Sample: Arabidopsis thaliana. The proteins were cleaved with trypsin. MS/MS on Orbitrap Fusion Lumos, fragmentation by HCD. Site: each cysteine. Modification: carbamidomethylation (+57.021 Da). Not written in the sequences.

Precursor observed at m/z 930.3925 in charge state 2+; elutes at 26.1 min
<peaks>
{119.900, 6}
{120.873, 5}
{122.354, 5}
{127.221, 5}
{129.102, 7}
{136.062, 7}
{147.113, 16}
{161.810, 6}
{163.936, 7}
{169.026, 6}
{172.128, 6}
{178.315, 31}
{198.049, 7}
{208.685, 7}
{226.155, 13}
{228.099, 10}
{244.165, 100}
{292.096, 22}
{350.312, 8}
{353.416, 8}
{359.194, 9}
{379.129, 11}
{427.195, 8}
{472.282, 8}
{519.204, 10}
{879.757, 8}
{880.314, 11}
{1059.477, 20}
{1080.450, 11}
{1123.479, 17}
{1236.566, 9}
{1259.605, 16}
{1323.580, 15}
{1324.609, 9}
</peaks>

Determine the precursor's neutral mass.
1858.770 Da, i.e. (m/z − 1.00728) × 2.

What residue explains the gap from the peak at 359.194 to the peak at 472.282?
The gap comes to 113.088. The residue that fits is leucine or isoleucine (L/I), residue mass 113.084.

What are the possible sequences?
1. SGM[+15.9949]SSASLCM[+15.9949]ENTLDPK, 99%

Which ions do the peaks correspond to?
147.11 [y1]; 244.17 [y2]; 359.19 [y3]; 472.28 [y4]; 1123.48 [y9]; 1236.57 [y10]; 1323.58 [y11]; 292.10 [b3]; 379.13 [b4]; 129.10 [y1-H2O]; 226.16 [y2-H2O]; 1059.48 [y9-CH4SO]; 1259.61 [y11-CH4SO]; 228.10 [b3-CH4SO]

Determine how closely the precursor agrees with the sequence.
The theoretical m/z is 930.3946, which gives an error of -2.3 ppm.